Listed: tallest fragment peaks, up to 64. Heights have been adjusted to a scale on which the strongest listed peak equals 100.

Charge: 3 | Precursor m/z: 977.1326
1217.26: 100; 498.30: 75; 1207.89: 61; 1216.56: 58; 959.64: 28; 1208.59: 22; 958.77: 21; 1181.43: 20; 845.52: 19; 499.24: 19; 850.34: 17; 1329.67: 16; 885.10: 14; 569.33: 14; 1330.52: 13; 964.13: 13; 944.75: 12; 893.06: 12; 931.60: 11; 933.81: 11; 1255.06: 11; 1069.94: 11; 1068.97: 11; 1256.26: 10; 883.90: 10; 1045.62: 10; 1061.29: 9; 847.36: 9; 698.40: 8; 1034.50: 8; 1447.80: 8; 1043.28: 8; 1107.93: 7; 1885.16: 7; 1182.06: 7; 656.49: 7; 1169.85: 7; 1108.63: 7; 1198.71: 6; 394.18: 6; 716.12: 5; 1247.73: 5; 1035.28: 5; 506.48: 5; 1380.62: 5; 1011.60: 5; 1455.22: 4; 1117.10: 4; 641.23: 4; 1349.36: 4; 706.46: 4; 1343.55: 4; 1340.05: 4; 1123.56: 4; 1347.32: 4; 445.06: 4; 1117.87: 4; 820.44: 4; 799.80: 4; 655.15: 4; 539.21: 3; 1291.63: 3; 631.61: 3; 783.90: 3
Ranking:
1) VTAASAAQSLHAQM[Oxidation]VDTWTVM[Oxidation]EAPEPR (confidence 0.90)
Mods: oxidation on M14 and oxidation on M21 | Elemental formula: C124H197N35O43S2 | Calculated mass: 2928.3746 Da | Precursor mass error: +0.5 ppm | Matched intensity: 46% | Cleavages seen: 11 of 26 | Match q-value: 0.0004 | Measured neutral mass: 2928.376 Da | Order not fixed by the main ion series: V1-A12, M14-V15, P24-R27
Fragment annotation: 498.30 y4+, 499.24 y4+ 13C, 569.33 y5+, 698.40 y6+, 799.80 b16++, 845.52 y7+, 847.36 y14++, 850.34 b17++, 944.75 y8+, 1034.50 b20-H2O++ or b20-NH3++, 1043.28 b20++, 1045.62 y9+, 1108.63 b12+, 1181.43 b22++, 1207.89 b23-H2O++, 1216.56 b23++, 1329.67 y24++ or b25++, 1447.80 y12+, 1885.16 b18+

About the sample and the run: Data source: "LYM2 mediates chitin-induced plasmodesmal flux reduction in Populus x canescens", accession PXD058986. The specimen is from Populus tremula x Populus alba. The study asks whether poplar LYM2 paralogs and PcLYM2-2 splice variants are made as proteins and bind chitin. Leaf protein extracts of soil-grown grey poplar were enriched on chitin magnetic beads, and the pull-downs were separated by SDS-PAGE, digested in-gel and analysed by LC-MS/MS; there is no control group. Conditions of this sample: strain: INRA 717-1B4; material: leaf; extract: chitin bead affinity pull-down, SDS-PAGE gel slice in-gel tryptic digest. The enzyme used for digestion was trypsin. Spectrometer: LTQ Orbitrap Velos. Expect fragment mass errors of up to 0.5 m/z.